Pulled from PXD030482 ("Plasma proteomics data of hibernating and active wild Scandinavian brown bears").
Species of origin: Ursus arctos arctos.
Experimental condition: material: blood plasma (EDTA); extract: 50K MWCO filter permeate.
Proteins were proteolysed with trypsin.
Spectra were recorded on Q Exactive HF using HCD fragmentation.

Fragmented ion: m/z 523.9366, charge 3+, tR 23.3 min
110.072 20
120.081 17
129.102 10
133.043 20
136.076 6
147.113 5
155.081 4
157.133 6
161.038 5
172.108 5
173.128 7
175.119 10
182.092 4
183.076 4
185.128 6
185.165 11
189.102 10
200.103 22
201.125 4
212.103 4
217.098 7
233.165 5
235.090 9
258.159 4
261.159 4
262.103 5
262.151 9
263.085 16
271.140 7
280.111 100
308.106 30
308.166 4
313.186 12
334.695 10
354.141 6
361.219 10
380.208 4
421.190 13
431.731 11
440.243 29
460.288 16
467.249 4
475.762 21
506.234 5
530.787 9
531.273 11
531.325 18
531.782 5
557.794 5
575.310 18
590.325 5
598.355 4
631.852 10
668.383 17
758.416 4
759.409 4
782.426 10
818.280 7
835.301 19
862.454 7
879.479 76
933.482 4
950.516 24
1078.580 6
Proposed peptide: C(+57.02)FLAQAPNHAVVSR - 99%
Modifications: carbamidomethylation on C1 | Molecular formula: C68H108N22O19S | Precursor error: -0.1 ppm | Cleavage: one end was not made by the enzyme | Residues whose order the peaks leave open: C1-F2
Matched peaks: 110.072 (immonium H), 120.081 (immonium F), 133.043 (a1), 157.133 (internal LA-CO), 172.108 (y3-H2O 2+), 175.119 (y1), 185.128 (internal LA), 200.103 (internal AQ), 212.103 (internal PN), 233.165 (internal FL-CO), 261.159 (internal FL), 262.151 (y2), 271.140 (internal AQA), 280.111 (a2), 308.106 (b2), 313.186 (internal LAQ), 334.695 (y6 2+), 361.219 (y3), 421.190 (b3), 431.731 (y8-NH3 2+), 440.243 (y8 2+), 460.288 (y4), 467.249 (y9-NH3 2+), 475.762 (y9 2+), 530.787 (y10-H2O 2+), 531.273 (y10-NH3 2+), 531.325 (y5), 575.310 (y11 2+), 631.852 (y12 2+), 668.383 (y6), 782.426 (y7), 862.454 (y8-NH3), 879.479 (y8), 933.482 (y9-NH3), 950.516 (y9), 1078.580 (y10)